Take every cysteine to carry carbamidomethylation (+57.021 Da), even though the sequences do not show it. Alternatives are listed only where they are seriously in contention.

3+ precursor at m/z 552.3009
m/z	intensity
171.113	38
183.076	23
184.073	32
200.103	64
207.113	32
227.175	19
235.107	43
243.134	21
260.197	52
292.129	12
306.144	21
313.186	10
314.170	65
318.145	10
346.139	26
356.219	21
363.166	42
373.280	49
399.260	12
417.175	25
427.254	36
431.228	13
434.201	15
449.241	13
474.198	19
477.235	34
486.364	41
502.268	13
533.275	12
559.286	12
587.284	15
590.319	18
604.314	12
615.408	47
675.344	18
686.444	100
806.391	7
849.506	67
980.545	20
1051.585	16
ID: GIAQYAAMYAEILLK
Conf.: near certain
Precursor error: +0.5 ppm | Share of listed intensity explained: 81% | Backbone bonds with an ion: 10 of 14 | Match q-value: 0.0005 | Protein: Apolipoprotein B-100 (LOC106571178, A0A1S3M854) | Location: 791-805 | Taxon: Salmo salar | Neutral mass: 1653.881 Da | Residues the ladder does not order: G1-I2, A3-Y5, L14-K15
Peak assignments:
171.113  b2+
200.103  AQ internal
207.113  YA-CO internal
227.175  IL internal
235.107  YA internal
243.134  EI internal
260.197  y2+
292.129  QY internal
306.144  YAA internal
313.186  IAQ internal
314.170  AEI internal
356.219  EIL internal
363.166  AQY internal
373.280  y3+
427.254  AEIL internal
434.201  AQYA internal
477.235  YAEI internal
486.364  y4+
533.275  b5+
587.284  b6-NH3+
604.314  b6+
615.408  y5+
675.344  b7+
686.444  y6+
806.391  b8+
849.506  y7+
980.545  y8+
1051.585  y9+

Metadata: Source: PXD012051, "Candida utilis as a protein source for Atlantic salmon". organism=Salmo salar. The proteins underwent trypsin digestion. Recorded on Q Exactive.